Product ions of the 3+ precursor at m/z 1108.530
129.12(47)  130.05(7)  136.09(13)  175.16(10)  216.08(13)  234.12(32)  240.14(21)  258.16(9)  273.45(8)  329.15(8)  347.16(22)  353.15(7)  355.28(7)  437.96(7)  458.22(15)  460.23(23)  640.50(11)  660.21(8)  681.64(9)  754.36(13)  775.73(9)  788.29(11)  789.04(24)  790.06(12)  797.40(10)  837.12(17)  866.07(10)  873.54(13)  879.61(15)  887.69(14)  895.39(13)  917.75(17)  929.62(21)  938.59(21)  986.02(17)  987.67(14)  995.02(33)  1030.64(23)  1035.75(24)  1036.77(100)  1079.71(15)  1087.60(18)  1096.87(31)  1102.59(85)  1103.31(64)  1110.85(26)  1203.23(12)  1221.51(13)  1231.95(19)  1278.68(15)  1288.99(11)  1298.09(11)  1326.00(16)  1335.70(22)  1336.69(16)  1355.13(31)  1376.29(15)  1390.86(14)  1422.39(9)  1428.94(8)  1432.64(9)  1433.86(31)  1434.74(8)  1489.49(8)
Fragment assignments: 1102.59: precursor-H2O+++, 129.12: y1-H2O+, 995.02: b18++, 234.12: y2+, 460.23: y4+, 347.16: y3+, 1335.70: y15+, 938.59: b17++, 240.14: b2-H2O+, 929.62: b17-H2O++, 1231.95: b25++, 986.02: b18-H2O++, 917.75: b28+++, 837.12: y18++, 1336.69: y15+ isotope, 1326.00: b27++, 1376.29: b28++, 1278.68: y14+, 887.69: y19++, 216.08: y2-H2O+, 1221.51: y13+, 754.36: b22+++, 1203.23: b24++, 775.73: b14++, 258.16: b2+, 1432.64: b29++, 329.15: y3-H2O+, 1489.49: b30++
Assignment: KES(-18.01)ESCDCLQGFQLTHSLGGGTGSGMGTLLISK
Confidence in the match: very weak, 35%
Lower-ranked matches: KESE(-18.01)SCDCLQGFQLTHSLGGGTGSGMGTLLISK (very weak, 30%); KESESCD(-18.01)CLQGFQLTHSLGGGTGSGMGTLLISK (very weak, 5%); KESES(-18.01)CDCLQGFQLTHSLGGGTGSGMGTLLISK (very weak, 5%)
Observed mass: 3322.568 Da

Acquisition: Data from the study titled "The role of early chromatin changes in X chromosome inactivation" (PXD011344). The biological source of the sample is Mus musculus. Sample details: strain: TX1072 female embryonic stem cell line or derived clone; material: embryonic stem cell nuclear extract; extract: anti-FLAG immunoprecipitation, on-bead digest. Protease used: trypsin. The instrument was Orbitrap Fusion, and the fragmentation method was HCD. MS2 resolution: low (0.5 m/z tolerance).